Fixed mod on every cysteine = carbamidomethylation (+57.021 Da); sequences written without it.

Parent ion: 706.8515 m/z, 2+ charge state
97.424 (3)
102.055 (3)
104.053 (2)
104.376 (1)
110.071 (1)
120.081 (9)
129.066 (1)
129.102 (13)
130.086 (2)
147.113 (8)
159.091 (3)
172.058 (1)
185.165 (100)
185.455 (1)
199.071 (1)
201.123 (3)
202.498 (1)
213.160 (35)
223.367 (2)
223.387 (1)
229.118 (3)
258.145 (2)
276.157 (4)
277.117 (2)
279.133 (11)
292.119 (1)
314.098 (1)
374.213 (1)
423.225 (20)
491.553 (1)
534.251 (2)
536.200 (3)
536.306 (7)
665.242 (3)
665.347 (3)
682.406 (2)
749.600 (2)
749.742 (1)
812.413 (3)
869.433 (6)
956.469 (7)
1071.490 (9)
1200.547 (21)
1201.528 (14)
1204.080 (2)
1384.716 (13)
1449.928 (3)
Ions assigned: 147.11: y1 +K, 276.16: y2 +E, 423.23: y3 +F, 536.31: y4 +I, 665.35: y5 +E, 812.41: y6 +F, 869.43: y7 +G, 956.47: y8 +S, 1071.49: y9 +D, 1200.55: y10 +E, 213.16: b2 +LV, 129.10: y1-H2O, 130.09: y1-NH3, 258.15: y2-H2O, 185.17: a2, 201.12: internal VE-CO, 229.12: internal VE, 277.12: internal FE, 102.06: imm(E), 120.08: imm(F)
Ranking:
- LVEDSGFEIFEK (high)
PTMs: none
Molecular formula: C65H97N13O22
Intensity explained: 76%
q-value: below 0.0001
Source protein: Putative methyltransferase type 11 (NVIE_007720, A0A060HN51)
Protein positions: 278-289
Order not fixed by the main ion series: L1-V2

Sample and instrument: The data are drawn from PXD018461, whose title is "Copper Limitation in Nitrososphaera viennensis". Biological source: Nitrososphaera viennensis EN76. The study examines how the soil ammonia-oxidizing archaeon Nitrososphaera viennensis responds to copper limitation induced by the chelator TETA. Transcriptomics compared copper-limited and copper-replete cultures. Proteomics covered only two copper-limited cultures harvested on day 13, with no control proteomes. Proteins were subjected to digestion with trypsin. For these measurements the instrument was Q Exactive Plus. Note that fragments of known charge are reported as if singly charged.